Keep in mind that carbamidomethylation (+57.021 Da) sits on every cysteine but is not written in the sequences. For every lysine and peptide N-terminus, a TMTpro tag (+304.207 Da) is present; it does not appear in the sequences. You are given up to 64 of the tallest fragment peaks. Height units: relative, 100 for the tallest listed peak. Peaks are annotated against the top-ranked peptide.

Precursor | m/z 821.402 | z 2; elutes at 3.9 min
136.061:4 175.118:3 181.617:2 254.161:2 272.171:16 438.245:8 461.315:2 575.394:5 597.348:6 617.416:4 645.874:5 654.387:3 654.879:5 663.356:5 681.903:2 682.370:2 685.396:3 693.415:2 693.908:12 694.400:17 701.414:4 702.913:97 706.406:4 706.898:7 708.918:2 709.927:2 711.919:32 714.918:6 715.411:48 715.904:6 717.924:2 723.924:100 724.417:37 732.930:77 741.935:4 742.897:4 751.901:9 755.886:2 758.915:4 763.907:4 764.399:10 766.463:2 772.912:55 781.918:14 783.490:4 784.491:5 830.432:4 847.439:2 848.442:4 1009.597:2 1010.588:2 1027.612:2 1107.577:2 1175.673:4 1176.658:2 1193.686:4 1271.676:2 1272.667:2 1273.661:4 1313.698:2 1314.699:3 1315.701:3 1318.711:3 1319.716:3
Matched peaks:
ion	m/z
y1	175.118
y2	272.171
b1	461.315
b2	617.416
y2-H2O	254.161
y4-H3PO4	438.245
y6-H3PO4	663.356
b4-H3PO4	783.490
b8-H3PO4	1272.667
Potential peptides: {"RRPS(+79.97)PQPS(+79.97)PR": "probable, 90%"}
Formula: C57[13C]7H111N21[15N]2O23P2
Calculated monoisotopic mass: 1640.7874 Da
Explained intensity: 7%
Bond coverage: 4 of 9
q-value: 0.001
Protein: Serine/arginine repetitive matrix protein 2 (SRRM2, Q9UQ35)
Position in protein: 2699-2708

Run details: The sample was obtained from Homo sapiens. The study asks how inhibition of Aurora kinase B with barasertib changes protein phosphorylation in wild-type and Cdh1 mutant RPE1 cells. Conditions were multiplexed with TMT16 labelling, and phosphopeptides were enriched and analysed; both runs hold the pooled labelled mix. Experimental condition: strain: RPE1; material: cells; tmt mix: wild type and Cdh1 mutant, barasertib and untreated. The peptides result from digestion with trypsin. MS instrument: Orbitrap Eclipse | fragmentation: HCD.